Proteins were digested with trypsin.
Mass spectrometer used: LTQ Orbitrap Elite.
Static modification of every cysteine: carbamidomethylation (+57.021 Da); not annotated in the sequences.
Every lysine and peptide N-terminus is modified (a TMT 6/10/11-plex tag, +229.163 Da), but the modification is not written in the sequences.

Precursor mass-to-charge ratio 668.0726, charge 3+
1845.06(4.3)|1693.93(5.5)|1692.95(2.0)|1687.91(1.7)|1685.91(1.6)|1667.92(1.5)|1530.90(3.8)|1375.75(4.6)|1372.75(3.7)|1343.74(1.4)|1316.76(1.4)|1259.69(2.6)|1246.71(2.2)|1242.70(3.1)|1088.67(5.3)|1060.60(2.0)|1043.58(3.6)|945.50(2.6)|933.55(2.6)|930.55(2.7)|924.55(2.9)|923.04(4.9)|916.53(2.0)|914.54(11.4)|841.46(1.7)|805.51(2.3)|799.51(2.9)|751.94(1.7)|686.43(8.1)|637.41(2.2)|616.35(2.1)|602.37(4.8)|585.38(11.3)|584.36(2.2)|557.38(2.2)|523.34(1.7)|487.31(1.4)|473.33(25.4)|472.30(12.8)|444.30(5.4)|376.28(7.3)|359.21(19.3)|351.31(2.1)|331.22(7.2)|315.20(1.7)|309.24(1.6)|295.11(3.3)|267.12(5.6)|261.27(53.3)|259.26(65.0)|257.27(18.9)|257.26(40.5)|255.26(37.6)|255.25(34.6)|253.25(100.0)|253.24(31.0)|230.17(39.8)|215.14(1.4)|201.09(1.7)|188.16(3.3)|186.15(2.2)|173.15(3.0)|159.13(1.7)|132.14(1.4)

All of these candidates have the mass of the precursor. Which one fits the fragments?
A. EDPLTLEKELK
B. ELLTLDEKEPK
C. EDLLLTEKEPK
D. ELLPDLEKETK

Candidate B. The b and y ions that match come to 2 for A, 12 for B, 7 for C and 5 for D.

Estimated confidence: 0.99
Fragment matches: {"cleaved tag": 230.17, "a1": 331.22, "b1": 359.21, "y1": 376.28, "a2": 444.30, "b2": 472.30, "y2": 473.33, "a3": 557.38, "y3-H2O": 584.36, "b3": 585.38, "y3": 602.37, "internal EKE": 616.35, "b4": 686.43, "b5": 799.51, "b6": 914.54, "b7": 1043.58, "y5": 1088.67, "y9": 1530.90}